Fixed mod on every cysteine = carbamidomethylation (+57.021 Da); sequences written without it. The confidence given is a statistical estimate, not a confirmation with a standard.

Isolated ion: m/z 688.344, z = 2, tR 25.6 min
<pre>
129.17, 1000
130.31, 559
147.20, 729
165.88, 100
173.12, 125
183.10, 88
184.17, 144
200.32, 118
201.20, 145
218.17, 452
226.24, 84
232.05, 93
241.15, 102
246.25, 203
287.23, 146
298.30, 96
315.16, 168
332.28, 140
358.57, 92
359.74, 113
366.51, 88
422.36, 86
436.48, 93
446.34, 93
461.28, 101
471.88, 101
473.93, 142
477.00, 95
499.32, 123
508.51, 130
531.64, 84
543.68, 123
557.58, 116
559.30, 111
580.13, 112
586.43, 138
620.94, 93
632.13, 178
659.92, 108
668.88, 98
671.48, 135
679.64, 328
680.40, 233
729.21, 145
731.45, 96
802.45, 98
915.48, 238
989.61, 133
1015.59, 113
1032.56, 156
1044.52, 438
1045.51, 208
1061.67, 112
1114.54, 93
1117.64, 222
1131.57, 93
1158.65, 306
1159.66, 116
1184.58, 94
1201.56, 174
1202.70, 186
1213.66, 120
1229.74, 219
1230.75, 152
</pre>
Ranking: {"LSNDRVTEENAK": "99%"}
Matched intensity: 52%
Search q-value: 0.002
Neutral mass: 1374.673 Da
Annotated peaks: 129.17 = y(1)-H2O, 147.20 = y(1), 173.12 = a(2), 183.10 = b(2)-H2O, 201.20 = b(2), 218.17 = y(2), 287.23 = a(3), 298.30 = b(3)-NH3, 315.16 = b(3), 332.28 = y(3), 461.28 = y(4), 473.93 = y(8)²⁺, 586.43 = b(5), 632.13 = y(11)²⁺, 679.64 = parent-H2O²⁺, 915.48 = b(8), 1044.52 = b(9), 1045.51 = b(9) M+1, 1061.67 = y(9), 1158.65 = b(10), 1159.66 = b(10) M+1, 1229.74 = b(11), 1230.75 = b(11) M+1

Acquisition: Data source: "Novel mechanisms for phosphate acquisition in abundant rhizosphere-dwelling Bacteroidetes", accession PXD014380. Sampled organism(s): Flavobacterium sp. 316. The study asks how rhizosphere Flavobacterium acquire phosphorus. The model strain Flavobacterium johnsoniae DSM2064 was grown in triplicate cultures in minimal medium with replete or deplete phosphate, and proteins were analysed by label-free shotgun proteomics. Digestion was done with trypsin. Run on Orbitrap Fusion ETD. The fragment scans are low resolution (about ±0.5 m/z).